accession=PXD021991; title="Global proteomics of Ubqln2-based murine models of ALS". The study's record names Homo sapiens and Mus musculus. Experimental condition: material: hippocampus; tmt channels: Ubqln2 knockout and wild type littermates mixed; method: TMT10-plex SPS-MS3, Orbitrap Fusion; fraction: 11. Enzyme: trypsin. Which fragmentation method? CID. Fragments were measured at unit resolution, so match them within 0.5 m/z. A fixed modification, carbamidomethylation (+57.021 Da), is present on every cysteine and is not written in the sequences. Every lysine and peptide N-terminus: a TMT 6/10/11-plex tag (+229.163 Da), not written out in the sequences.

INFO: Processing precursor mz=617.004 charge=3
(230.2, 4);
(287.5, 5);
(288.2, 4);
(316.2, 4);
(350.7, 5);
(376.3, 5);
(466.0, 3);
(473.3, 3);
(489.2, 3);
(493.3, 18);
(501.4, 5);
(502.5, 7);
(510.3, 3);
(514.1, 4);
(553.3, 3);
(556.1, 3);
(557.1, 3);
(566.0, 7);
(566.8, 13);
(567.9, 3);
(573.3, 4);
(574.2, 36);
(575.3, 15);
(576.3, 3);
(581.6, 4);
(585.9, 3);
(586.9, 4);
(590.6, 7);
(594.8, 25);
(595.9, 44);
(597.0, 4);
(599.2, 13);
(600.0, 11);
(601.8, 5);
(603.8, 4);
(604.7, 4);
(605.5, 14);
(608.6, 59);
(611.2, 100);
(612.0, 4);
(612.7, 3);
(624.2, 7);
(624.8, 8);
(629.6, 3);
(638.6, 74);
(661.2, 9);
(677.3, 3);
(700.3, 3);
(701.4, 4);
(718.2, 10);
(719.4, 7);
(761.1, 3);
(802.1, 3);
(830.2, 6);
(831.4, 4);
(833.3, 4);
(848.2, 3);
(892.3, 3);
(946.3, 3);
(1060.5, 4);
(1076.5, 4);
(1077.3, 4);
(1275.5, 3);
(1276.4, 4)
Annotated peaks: {"287.5": "y3++", "510.3": "y8++", "566.8": "y9++", "574.2": "y3", "575.3": "y3 iso1", "594.8": "b10++", "611.2": "prec-H2O+++", "624.2": "y10++", "638.6": "b11++", "661.2": "y4", "700.3": "y5-H2O", "718.2": "y5", "1275.5": "b11"}
Peptide call: SPSTDITAEGSPTK - 99%
Elemental formula: C73[13C]8H135N17[15N]2O29
Calculated mass: 1847.9882 Da
Bond coverage: 6 of 13
Observed mass: 1847.990 Da
Order taken from the database: S1-T4, T7-E9, P12-K14